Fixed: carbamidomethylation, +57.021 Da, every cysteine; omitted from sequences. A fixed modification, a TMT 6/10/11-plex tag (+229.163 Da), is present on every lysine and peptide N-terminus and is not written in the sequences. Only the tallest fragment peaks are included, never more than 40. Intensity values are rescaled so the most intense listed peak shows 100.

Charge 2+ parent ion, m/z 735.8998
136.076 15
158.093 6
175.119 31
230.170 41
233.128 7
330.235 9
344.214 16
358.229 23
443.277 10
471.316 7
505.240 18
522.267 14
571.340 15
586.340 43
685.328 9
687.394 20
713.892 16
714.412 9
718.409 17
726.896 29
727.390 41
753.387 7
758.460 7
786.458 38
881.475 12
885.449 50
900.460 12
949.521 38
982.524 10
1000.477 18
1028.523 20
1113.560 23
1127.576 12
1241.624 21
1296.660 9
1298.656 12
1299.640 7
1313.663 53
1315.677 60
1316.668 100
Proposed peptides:
* NVQFYTSQVR 99%
PTMs: only the fixed ones | Formula: C63[13C]4H104N17[15N]O19 | Share of listed intensity explained: 34% | Cleavages seen: 7 of 9 | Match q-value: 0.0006 | Protein match: Kringle domain-containing protein (CHLRE_05g240900v5, A0A2K3DT71) | Protein positions: 442-451 | Organism: Chlamydomonas reinhardtii | Specificity: one end was not made by the enzyme | Order not fixed by the main ion series: S7-V9
Labelled peaks: y1 = 175.119, y6 = 753.387, y7 = 900.460, y8 = 1028.523, y9 = 1127.576, b1 = 344.214, b2 = 443.277, b3 = 571.340, b4 = 718.409, b5 = 881.475, b6 = 982.524, b9 = 1296.660, y1-NH3 = 158.093, prec-H2O^2+ = 726.896, prec-NH3^2+ = 727.390, Imm-Y = 136.076, tag ion = 230.170

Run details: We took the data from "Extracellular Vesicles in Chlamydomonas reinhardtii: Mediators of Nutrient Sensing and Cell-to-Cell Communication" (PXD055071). The sample under study is from Chlamydomonas reinhardtii. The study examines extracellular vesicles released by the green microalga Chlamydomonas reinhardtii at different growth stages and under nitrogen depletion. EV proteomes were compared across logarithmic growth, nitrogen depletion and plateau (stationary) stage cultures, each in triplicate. Sample conditions: material: extracellular vesicles from culture medium. Protein cleavage by trypsin. Note that the data were acquired on Orbitrap Fusion with HCD fragmentation.